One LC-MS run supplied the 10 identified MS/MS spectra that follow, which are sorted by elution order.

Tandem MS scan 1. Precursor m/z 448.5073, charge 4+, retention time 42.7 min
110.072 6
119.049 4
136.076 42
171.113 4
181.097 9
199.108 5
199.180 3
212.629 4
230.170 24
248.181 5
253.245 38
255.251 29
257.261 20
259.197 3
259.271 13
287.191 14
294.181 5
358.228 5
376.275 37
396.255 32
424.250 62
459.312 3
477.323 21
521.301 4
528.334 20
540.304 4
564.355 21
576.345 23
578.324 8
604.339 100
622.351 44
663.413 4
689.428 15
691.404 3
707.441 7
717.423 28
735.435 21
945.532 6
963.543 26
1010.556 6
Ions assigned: 376.275 y1 +K[TMT6plex]; 477.323 y2 +T; 564.355 y3 +S; 287.191 b1 +[TMT6plex]-G; 424.250 b2 +H; 212.629 b2(2+); 521.301 b3 +P; 622.351 b4 +T; 735.435 b5 +L; 963.543 b7 +ID; 459.312 y2-H2O; 604.339 b4-H2O; 717.423 b5-H2O; 945.532 b7-H2O; 259.197 a1; 396.255 a2; 707.441 a5; 171.113 int PT-CO; 181.097 int PT-H2O; 199.108 int PT; 540.304 int PTLID; 110.072 Imm-H; 136.076 Imm-Y; 230.170 cleaved tag
Potential peptides: {"[TMT6plex]-GHPTLIDYTSTK[TMT6plex]": 0.99}
Modified residues: a TMT 6/10/11-plex tag on the N-terminus and a TMT 6/10/11-plex tag on K12; Source protein: NADPH-dependent aldehyde reductase 1 (KIW84_030484, A0A9D4XPH4); Order taken from the database: I6-D7, Y8-T9

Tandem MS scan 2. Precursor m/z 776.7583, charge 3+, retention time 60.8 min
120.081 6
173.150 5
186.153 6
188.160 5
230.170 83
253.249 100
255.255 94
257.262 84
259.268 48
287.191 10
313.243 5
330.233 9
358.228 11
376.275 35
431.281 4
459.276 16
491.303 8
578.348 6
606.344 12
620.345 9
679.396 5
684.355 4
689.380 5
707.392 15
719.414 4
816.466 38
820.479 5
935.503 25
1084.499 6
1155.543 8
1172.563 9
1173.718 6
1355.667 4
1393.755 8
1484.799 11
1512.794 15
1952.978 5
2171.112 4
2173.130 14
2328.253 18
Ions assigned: 376.275 y1 +K[+229.1629]; 491.303 y2 +D; 620.345 y3 +E; 719.414 y4 +V; 816.466 y5 +P; 1173.718 y6 +K[+229.1629]; 1393.755 y8 +C[+45.9877]A; 287.191 b1 +[+229.1629]-G; 358.228 b2 +A; 459.276 b3 +T; 606.344 b4 +F; 707.392 b5 +T; 820.479 b6 +I; 935.503 b7 +D; 1084.499 b8 +C[+45.9877]; 1155.543 b9 +A; 1512.794 b10 +K[+229.1629]; 1952.978 b14; 689.380 b5-H2O; 330.233 a2; 431.281 a3; 578.348 a4; 679.396 a5; 1484.799 a10; 2328.253 parent; 120.081 Imm-F; 230.170 cleaved tag
Potential peptides: {"[+229.1629]-GATFTIDC[+45.9877]AK[+229.1629]PVEDK[+229.1629]": 0.90}
Source protein: 60S ribosomal protein L22B (KIW84_030554, A0A9D4XTF6)

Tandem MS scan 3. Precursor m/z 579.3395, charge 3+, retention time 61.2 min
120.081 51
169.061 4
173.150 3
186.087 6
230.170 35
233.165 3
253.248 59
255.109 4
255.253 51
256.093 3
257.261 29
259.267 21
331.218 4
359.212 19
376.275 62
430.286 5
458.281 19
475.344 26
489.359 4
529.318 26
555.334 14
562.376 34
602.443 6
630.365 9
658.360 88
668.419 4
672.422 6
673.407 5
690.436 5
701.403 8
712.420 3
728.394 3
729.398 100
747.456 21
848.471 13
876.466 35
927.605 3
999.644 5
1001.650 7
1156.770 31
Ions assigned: 376.275 y1 +K[TMT6plex]; 475.344 y2 +V; 562.376 y3 +S; 690.436 y4 +Q; 747.456 y5 +G; 359.212 b1 +[TMT6plex]-E; 458.281 b2 +V; 529.318 b3 +A; 658.360 b4 +E; 729.398 b5 +A; 876.466 b6 +F; 672.422 y4-H2O; 673.407 y4-NH3; 331.218 a1; 430.286 a2; 630.365 a4; 701.403 a5; 848.471 a6; 186.087 int GQ; 120.081 Imm-F; 230.170 cleaved tag
Potential peptides: {"[TMT6plex]-EVAEAFLGQSVK[TMT6plex]": 0.99}
Modified residues: a TMT 6/10/11-plex tag on the N-terminus and a TMT 6/10/11-plex tag on K12; Order taken from the database: none

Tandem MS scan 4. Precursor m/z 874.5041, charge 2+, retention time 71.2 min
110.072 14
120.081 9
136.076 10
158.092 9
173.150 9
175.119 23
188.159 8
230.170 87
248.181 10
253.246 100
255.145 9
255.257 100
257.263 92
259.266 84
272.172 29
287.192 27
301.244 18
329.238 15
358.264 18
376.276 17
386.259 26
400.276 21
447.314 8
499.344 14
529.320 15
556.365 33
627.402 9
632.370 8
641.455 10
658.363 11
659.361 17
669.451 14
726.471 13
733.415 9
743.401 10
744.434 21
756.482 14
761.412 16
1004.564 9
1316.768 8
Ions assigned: 175.119 y1 +R; 744.434 y7; 329.238 b1 +[TMT6plex]-V; 400.276 b2 +A; 627.402 b4 +LN; 726.471 b5 +V; 1004.564 b7 +YD; 158.092 y1-NH3; 301.244 a1; 136.076 Imm-Y; 230.170 cleaved tag
Potential peptides: {"[TMT6plex]-VALNVYDLSQGLAR": 0.90}
Modified residues: a TMT 6/10/11-plex tag on the N-terminus; Source protein: PPPDE domain-containing protein (KIW84_034560, A0A9D5B4J1); Order taken from the database: L3-N4, Y6-D7, L8-A13

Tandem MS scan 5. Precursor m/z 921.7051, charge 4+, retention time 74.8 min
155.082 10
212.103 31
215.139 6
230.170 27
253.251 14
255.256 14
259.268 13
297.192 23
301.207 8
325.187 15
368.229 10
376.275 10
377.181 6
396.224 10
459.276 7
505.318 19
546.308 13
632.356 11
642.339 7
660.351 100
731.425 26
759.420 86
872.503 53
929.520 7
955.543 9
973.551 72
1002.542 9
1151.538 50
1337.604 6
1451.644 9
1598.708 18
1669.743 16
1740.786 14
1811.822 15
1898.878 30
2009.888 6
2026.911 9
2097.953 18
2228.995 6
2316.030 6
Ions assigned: 376.275 y1 +K[+229.1629]; 505.318 y2 +E; 1002.542 y6; 1151.538 y7 +C[+45.9877]; 1337.604 y9 +AD; 1451.644 y10 +N; 1598.708 y11 +F; 1669.743 y12 +A; 1740.786 y13 +A; 1811.822 y14 +A; 2026.911 y16 +QS; 2097.953 y17 +A; 2228.995 y18 +M; 2316.030 y19 +S; 301.207 b1 +[+229.1629]-A; 459.276 b3 +TG; 546.308 b4 +S; 660.351 b5 +N; 759.420 b6 +V; 872.503 b7 +I; 973.551 b8 +T; 2009.888 y16-NH3; 642.339 b5-H2O; 955.543 b8-H2O; 632.356 a5; 731.425 a6; 155.082 int PG; 212.103 int PGG; 215.139 int IT; 325.187 int PGGL; 396.224 int PGGLA; 230.170 cleaved tag
Potential peptides: {"[+229.1629]-ATGSNVITPGGLASMAQSAAAFNADC[+45.9877]PREDEK[+229.1629]": 0.90}
Source protein: SMP domain-containing protein (KIW84_065611, A0A9D4WHP1)

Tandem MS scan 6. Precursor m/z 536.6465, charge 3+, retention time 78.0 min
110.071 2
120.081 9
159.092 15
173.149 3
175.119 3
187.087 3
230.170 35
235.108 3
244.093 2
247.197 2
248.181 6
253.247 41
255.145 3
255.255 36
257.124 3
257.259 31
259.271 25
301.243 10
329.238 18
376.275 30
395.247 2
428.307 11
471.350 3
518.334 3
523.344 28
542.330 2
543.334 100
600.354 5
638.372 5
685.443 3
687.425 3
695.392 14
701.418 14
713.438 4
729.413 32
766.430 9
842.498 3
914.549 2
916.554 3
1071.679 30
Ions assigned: 376.275 y1 +K[TMT6plex]; 523.344 y2 +F; 638.372 y3 +D; 695.392 y4 +G; 766.430 y5 +A; 329.238 b1 +[TMT6plex]-V; 428.307 b2 +V; 543.334 b3 +D; 729.413 b4 +W; 842.498 b5 +L; 301.243 a1; 701.418 a4; 244.093 int AGD; 120.081 Imm-F; 159.092 Imm-W; 230.170 cleaved tag
Potential peptides: {"[TMT6plex]-VVDWLAGDFK[TMT6plex]": 0.99}
Modified residues: a TMT 6/10/11-plex tag on the N-terminus and a TMT 6/10/11-plex tag on K10; Order taken from the database: none

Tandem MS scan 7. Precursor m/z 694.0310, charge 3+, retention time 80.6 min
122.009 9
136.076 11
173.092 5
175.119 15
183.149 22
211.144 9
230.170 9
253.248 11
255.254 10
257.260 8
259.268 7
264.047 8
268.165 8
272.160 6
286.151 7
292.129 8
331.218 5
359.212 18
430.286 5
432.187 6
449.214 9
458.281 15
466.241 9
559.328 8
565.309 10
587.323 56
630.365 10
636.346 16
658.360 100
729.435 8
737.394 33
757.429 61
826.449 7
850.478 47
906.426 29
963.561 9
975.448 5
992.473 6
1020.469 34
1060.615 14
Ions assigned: 175.119 y1 +R; 466.241 y3 +YQ; 565.309 y4 +V; 636.346 y5 +A; 737.394 y6 +T; 850.478 y7 +I; 963.561 y8 +I; 1060.615 y9 +P; 359.212 b1 +[+229.1629]-E; 458.281 b2 +V; 587.323 b3 +E; 658.360 b4 +A; 757.429 b5 +V; 906.426 b6 +C[+45.9877]; 1020.469 b7 +N; 286.151 y2-NH3; 449.214 y3-NH3; 331.218 a1; 430.286 a2; 559.328 a3; 630.365 a4; 729.435 a5; 992.473 a7; 173.092 int TA; 183.149 int PI-CO; 211.144 int PI; 264.047 int C[+45.9877]N; 272.160 int TAV; 292.129 int YQ; 136.076 Imm-Y; 230.170 cleaved tag
Potential peptides: {"[+229.1629]-EVEAVC[+45.9877]NPIITAVYQR": 0.90}

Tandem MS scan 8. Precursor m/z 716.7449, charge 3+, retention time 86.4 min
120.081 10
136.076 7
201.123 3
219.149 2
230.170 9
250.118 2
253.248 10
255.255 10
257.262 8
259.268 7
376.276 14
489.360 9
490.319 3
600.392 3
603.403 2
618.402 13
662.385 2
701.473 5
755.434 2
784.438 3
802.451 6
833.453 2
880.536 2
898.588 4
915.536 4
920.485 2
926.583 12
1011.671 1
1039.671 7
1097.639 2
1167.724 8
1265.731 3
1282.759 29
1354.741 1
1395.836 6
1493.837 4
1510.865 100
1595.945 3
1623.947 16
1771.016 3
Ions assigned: 376.276 y1 +K[TMT6plex]; 490.319 y2 +N; 603.403 y3 +L; 833.453 y5 +DD; 920.485 y6 +S; 600.392 b4; 802.451 b6 +DS; 915.536 b7 +L; 784.438 b6-H2O; 1097.639 b9-H2O; 230.170 cleaved tag
Potential peptides: {"[TMT6plex]-VGTLDSLLSLSDDLNK[TMT6plex]": 0.90}
Modified residues: a TMT 6/10/11-plex tag on the N-terminus and a TMT 6/10/11-plex tag on K16; Source protein: V-type proton ATPase subunit C (KIW84_033144, A0A9D5B3B4); Order taken from the database: V1-L4, D5-S6, L8-L10
Apparently also in the isolation window: [TMT6plex]-K[TMT6plex]NPQLQDLDIFVNYVEIK[TMT6plex], charge 4, m/z 716.67; its peaks: 489.360 y2; 618.402 y3; 701.473 b2; 880.536 y5; 926.583 b4; 1039.671 b5; 1167.724 b6; 1282.759 b7; 1395.836 b8; 1510.865 b9; 1623.947 b10; 1771.016 b11

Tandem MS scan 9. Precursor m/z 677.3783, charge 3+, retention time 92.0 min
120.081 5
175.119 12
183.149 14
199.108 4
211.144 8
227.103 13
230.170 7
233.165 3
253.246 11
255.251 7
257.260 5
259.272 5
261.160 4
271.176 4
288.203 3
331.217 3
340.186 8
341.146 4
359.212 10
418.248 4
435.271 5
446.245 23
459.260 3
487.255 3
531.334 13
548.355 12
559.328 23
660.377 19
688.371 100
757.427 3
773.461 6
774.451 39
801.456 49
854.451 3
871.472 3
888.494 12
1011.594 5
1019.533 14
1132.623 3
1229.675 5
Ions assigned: 175.119 y1 +R; 288.203 y2 +L; 435.271 y3 +F; 548.355 y4 +L; 774.451 y6 +PE; 888.494 y7 +N; 1019.533 y8 +M; 1132.623 y9 +L; 1229.675 y10 +P; 359.212 b1 +[TMT6plex]-E; 446.245 b2 +S; 559.328 b3 +I; 688.371 b4 +E; 801.456 b5 +L; 1011.594 b7 +PL; 271.176 y2-NH3; 660.377 y5-NH3; 757.427 y6-NH3; 871.472 y7-NH3; 331.217 a1; 418.248 a2; 531.334 a3; 773.461 a5; 183.149 int LP-CO; 199.108 int PE-CO; 211.144 int LP; 227.103 int PE; 233.165 int LF-CO; 261.160 int LF; 340.186 int ELP; 341.146 int NPE; 487.255 int PELF; 120.081 Imm-F; 230.170 cleaved tag
Potential peptides: {"[TMT6plex]-ESIELPLMNPELFLR": 0.99}
Modified residues: a TMT 6/10/11-plex tag on the N-terminus; Order taken from the database: P10-E11

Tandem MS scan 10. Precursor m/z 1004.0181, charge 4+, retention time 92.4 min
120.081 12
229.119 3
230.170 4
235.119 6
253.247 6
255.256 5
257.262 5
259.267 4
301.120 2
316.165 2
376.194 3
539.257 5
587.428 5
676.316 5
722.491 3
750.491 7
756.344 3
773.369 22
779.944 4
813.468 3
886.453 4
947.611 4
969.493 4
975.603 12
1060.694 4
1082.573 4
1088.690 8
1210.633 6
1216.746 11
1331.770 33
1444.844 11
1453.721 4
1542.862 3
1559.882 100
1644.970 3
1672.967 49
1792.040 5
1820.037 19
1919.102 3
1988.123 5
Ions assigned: 376.194 y3 +NSR; 539.257 y4 +Y; 676.316 y5 +H; 773.369 y6 +P; 886.453 y7 +L; 587.428 b1 +[+229.1629]-K[+229.1629]; 750.491 b2 +Y; 975.603 b4 +PQ; 1088.690 b5 +L; 1216.746 b6 +Q; 1331.770 b7 +D; 1444.844 b8 +L; 1559.882 b9 +D; 1672.967 b10 +L; 1820.037 b11 +F; 1919.102 b12 +V; 756.344 y6-NH3; 969.493 y8-CH4SO; 1082.573 y9-CH4SO; 1210.633 y11-CH4SO; 1453.721 y13-CH4SO; 1542.862 b9-NH3; 1988.123 b13-H2O; 722.491 a2; 947.611 a4; 1060.694 a5; 1644.970 a10; 1792.040 a11; 229.119 int DL; 235.119 int PH; 120.081 Imm-F; 230.170 cleaved tag
Potential peptides: {"[+229.1629]-K[+229.1629]YPQLQDLDLFVSC[+45.9877]VEINEGALM[+15.9949]LPHYNSR": 0.90}

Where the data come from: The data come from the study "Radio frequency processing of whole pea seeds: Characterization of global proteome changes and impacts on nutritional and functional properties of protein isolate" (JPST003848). The sample derives from Lathyrus oleraceus subsp. oleraceus. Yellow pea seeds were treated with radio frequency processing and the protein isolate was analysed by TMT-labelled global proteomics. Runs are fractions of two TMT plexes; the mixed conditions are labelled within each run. Recorded for this sample: material: seed protein isolate. enzyme=trypsin. Instrument = Q Exactive.